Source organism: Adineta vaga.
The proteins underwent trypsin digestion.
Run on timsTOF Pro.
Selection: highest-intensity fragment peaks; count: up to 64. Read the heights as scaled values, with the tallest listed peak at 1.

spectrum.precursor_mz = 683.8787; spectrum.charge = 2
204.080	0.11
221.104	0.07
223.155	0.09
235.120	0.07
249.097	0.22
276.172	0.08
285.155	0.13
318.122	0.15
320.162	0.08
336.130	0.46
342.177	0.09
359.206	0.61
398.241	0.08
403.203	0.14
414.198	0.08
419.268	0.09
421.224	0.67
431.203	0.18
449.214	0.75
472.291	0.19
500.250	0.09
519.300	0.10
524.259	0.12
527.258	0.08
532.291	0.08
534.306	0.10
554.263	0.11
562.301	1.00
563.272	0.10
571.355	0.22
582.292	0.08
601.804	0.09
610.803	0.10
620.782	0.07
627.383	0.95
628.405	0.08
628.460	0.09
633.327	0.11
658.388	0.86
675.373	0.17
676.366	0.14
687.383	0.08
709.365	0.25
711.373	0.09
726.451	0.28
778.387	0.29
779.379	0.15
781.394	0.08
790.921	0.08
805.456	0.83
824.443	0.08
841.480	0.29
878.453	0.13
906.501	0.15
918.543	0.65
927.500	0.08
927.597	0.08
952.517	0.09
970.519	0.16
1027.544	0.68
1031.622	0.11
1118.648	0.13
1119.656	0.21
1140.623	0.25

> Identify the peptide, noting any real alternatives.
(pyro)-QHSILFSVIPSR
Estimated confidence: 99%
Competing matches: none in contention

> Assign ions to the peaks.
359.206 [y3 +PSR]; 472.291 [y4 +I]; 571.355 [y5 +V]; 658.388 [y6 +S]; 805.456 [y7 +F]; 918.543 [y8 +L]; 1031.622 [y9 +I]; 1118.648 [y10 +S]; 249.097 [b2 +(pyro)-QH]; 336.130 [b3 +S]; 449.214 [b4 +I]; 562.301 [b5 +L]; 709.365 [b6 +F]; 342.177 [y3-NH3]; 318.122 [b3-H2O]; 431.203 [b4-H2O]; 778.387 [b7-H2O]; 779.379 [b7-NH3]; 221.104 [a2]; 534.306 [a5]